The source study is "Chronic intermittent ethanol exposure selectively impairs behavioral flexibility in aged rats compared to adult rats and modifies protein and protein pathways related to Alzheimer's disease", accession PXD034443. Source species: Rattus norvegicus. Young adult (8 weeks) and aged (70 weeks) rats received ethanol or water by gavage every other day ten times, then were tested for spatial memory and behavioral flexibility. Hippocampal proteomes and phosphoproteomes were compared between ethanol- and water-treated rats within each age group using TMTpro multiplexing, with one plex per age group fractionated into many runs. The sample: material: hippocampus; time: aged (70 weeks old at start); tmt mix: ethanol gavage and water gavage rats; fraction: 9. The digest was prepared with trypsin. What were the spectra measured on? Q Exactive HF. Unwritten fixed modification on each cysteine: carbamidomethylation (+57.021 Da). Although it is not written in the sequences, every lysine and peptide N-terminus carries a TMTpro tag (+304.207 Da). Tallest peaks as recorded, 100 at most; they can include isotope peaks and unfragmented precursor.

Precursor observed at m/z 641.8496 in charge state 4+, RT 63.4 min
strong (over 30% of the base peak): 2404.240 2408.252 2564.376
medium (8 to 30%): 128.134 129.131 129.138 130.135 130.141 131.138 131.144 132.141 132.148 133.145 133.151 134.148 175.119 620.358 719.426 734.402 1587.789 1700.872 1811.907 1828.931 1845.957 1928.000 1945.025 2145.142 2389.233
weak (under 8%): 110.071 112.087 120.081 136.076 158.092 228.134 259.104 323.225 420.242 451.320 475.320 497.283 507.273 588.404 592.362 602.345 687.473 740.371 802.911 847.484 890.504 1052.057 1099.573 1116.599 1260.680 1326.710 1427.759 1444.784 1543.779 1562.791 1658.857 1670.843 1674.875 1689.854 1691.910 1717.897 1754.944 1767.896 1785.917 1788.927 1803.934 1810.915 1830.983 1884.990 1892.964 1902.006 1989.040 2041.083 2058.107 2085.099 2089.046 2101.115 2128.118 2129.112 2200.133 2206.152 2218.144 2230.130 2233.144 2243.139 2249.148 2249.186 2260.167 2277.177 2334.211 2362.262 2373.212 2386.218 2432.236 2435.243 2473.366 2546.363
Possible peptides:
* DSIVQLCTARPERPMAFLR (0.99)
Bond coverage: 12 of 18
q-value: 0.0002
From protein: cAMP-dependent protein kinase type I-alpha regulatory subunit (Prkar1a, P09456)
Taxon: Rattus norvegicus
Neutral mass: 2563.369 Da
Peak labels: 112.087 (immonium R-NH3), 120.081 (immonium F), 128.134 (tag reporter), 129.131 (tag reporter), 129.138 (tag reporter), 130.135 (tag reporter), 130.141 (tag reporter), 131.138 (tag reporter), 131.144 (tag reporter), 132.141 (tag reporter), 132.148 (tag reporter), 133.145 (tag reporter), 133.151 (tag reporter), 134.148 (tag reporter), 158.092 (y1-NH3+), 175.119 (y1+), 228.134 (int. VQ), 420.242 (b1+), 507.273 (b2+), 592.362 (a3+), 602.345 (b3-H2O+), 620.358 (b3+), 719.426 (b4+), 734.402 (y6+), 802.911 (y13++), 847.484 (b5+), 890.504 (y7+), 1099.573 (y9-NH3+), 1116.599 (y9+), 1326.710 (y11-NH3+), 1427.759 (y12-NH3+), 1444.784 (y12+), 1587.789 (y13-NH3+), 1674.875 (b12+), 1700.872 (y14-NH3+), 1717.897 (y14+), 1828.931 (y15-NH3+), 1830.983 (b13+), 1845.957 (y15+), 1945.025 (y16+), 2058.107 (y17+), 2128.118 (y18-NH3+), 2129.112 (y18-NH3+ M+1), 2145.142 (y18+), 2249.186 (a17+), 2260.167 (b17-NH3+), 2277.177 (b17+), 2564.376 (prec+)